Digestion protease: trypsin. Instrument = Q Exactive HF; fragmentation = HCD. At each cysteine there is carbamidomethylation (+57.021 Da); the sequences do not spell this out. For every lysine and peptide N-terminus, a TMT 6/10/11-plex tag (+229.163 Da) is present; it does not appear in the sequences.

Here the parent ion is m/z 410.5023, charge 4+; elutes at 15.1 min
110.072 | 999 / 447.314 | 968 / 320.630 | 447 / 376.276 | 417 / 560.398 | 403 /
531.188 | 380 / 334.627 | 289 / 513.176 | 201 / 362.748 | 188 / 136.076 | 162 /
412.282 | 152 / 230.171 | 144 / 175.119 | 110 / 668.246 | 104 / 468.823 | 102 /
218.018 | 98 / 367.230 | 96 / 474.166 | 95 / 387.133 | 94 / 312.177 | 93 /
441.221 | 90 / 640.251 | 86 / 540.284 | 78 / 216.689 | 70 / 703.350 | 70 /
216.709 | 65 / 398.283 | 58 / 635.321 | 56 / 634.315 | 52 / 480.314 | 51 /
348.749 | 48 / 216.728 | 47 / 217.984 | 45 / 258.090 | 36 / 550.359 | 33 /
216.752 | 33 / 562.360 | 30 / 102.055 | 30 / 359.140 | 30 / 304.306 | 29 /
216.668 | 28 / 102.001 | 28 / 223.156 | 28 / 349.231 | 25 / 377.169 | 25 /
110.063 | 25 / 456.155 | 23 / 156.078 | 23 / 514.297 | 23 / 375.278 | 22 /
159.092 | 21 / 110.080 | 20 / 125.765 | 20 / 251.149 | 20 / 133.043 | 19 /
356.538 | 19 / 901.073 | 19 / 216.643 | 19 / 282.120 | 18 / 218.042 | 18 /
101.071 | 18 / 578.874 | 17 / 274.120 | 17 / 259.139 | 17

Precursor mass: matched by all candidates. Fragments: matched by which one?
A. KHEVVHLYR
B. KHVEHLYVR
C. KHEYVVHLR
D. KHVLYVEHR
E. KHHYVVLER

Pick D, KHVLYVEHR.

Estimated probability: 99%
Peak assignments: 102.055 is Imm-E | 110.072 is Imm-H | 136.076 is Imm-Y | 175.119 is y1 | 230.171 is cleaved tag | 312.177 is y2 | 362.748 is b2(2+) | 412.282 is b3(2+) | 441.221 is y3 | 468.823 is b4(2+) | 540.284 is y4 | 550.359 is b5(2+) | 703.350 is y5